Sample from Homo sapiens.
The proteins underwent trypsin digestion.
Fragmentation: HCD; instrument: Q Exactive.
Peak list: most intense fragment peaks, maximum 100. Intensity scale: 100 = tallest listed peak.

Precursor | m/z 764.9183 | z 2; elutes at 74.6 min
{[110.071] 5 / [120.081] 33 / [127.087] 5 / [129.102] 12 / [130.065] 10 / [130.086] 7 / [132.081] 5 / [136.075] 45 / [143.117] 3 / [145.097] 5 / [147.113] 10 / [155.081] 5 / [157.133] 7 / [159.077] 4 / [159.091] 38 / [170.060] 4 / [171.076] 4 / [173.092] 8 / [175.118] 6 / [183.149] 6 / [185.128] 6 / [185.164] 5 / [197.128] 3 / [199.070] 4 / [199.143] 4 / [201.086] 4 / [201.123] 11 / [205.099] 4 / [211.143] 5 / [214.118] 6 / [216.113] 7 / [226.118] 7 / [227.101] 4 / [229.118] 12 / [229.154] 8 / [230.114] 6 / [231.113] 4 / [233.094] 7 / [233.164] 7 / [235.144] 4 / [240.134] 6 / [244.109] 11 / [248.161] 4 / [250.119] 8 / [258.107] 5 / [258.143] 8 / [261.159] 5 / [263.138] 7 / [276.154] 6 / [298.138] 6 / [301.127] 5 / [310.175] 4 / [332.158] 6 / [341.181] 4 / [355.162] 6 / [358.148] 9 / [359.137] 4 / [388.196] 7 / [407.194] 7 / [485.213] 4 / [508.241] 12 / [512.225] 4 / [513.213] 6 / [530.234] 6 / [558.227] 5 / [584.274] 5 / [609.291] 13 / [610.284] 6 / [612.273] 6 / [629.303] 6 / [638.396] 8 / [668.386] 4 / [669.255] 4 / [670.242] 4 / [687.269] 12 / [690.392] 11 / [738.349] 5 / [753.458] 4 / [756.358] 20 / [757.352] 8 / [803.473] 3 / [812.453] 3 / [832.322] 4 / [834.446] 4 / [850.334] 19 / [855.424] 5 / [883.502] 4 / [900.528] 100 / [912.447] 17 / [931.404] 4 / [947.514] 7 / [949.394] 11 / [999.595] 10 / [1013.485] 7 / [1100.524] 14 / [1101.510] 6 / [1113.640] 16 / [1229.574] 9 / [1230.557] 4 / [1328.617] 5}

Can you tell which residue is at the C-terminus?
It is phenylalanine (F).

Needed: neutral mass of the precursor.
Result 1527.822 Da; calc: (m/z − 1.00728) × 2.

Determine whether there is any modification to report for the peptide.
None.

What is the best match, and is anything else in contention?
TAGWNVPIGTLRPF
Probability correct: 99%
Other possibilities: n/a

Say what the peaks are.
y2+ at 263.138; y6+ at 690.392; y7+ at 803.473; y8+ at 900.528; y9+ at 999.595; y10+ at 1113.640; b2+ at 173.092; b3+ at 230.114; b5+ at 530.234; b6+ at 629.303; y8-NH3+ at 883.502; b2-H2O+ at 155.081; b5-H2O+ at 512.225; b5-NH3+ at 513.213; b6-NH3+ at 612.273; a2+ at 145.097; internal-GWN at 358.148; internal-PIGTLR at 638.396; immonium F at 120.081; immonium W at 159.091